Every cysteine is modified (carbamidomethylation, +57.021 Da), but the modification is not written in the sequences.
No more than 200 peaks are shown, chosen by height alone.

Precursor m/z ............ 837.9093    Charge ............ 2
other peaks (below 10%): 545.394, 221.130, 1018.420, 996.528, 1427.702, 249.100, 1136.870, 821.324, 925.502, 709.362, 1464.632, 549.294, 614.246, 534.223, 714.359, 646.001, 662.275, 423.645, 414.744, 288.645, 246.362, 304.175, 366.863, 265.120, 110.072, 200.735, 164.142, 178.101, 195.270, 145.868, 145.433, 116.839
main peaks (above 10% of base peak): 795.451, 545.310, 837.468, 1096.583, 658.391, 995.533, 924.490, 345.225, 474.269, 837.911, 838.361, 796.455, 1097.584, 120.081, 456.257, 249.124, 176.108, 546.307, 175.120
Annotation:
y1 +R 175.12
y3 +GL 345.23
y4 +Q[+0.9840] 474.27
y5 +A 545.31
y6 +I 658.39
y7 +H 795.45
y8 +E 924.49
y9 +A 995.53
y10 +T 1096.58
b2 +FT 249.12
y4-H2O 456.26
b6-H2O 662.28
a2 221.13
parent++ 837.91
Imm-H 110.07
Imm-F 120.08
y7 isotope 796.46
y9 isotope 996.53
y10 isotope 1097.58
Sequences that fit:
1) FTNSETAEHIAQ[+0.9840]GLR (99%)
Cleavages seen: 10 of 14 | Source protein: Tyrosine-protein kinase BTK (BTK, Q06187) | Residues: 601-615 | Organism: Homo sapiens

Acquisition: Sample: Homo sapiens. Enzyme used for proteolysis: trypsin. The spectra were recorded with HCD fragmentation.